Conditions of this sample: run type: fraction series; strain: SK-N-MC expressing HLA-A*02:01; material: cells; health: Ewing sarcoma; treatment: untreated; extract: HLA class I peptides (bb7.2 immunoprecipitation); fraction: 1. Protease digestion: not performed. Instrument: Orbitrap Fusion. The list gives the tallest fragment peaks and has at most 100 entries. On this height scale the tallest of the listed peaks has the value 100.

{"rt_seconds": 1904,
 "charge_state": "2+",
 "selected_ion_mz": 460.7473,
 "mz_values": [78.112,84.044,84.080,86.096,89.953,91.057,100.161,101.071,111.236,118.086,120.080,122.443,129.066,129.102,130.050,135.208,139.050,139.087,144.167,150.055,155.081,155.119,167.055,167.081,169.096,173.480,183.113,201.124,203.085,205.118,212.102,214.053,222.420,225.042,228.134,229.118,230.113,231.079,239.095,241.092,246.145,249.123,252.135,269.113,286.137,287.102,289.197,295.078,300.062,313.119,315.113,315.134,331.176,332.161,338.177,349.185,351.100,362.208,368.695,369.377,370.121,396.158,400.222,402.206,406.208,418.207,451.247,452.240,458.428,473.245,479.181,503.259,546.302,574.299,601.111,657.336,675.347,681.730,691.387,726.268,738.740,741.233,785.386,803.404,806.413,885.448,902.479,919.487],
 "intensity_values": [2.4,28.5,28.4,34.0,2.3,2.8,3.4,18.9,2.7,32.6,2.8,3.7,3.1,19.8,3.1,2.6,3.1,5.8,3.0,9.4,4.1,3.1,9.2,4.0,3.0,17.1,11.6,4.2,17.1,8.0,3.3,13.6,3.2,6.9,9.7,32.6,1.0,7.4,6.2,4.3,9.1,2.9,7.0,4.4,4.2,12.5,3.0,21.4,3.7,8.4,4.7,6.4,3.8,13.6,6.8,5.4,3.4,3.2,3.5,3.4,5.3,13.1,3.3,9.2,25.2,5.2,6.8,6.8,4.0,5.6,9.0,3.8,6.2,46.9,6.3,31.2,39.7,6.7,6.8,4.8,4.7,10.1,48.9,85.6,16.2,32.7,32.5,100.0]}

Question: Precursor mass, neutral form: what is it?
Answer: 919.480 Da, i.e. (m/z − 1.00728) × 2.

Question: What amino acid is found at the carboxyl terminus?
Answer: Valine, symbol V.

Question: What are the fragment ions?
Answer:
84.044,imm(Q-NH3)
84.080,imm(K-NH3)
101.071,imm(Q)
118.086,y1
169.096,b2-NH3
228.134,y2-H2O
229.118,y2-NH3
246.145,y2
252.135,b5++
331.176,b3-H2O
332.161,b3-NH3
338.177,b7++
349.185,b3
400.222,y4-H2O
402.206,b8++
406.208,b4
503.259,b5
546.302,a6
574.299,b6
657.336,b7-H2O
675.347,b7
803.404,b8

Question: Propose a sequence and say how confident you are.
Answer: KGYGPATQV [99%]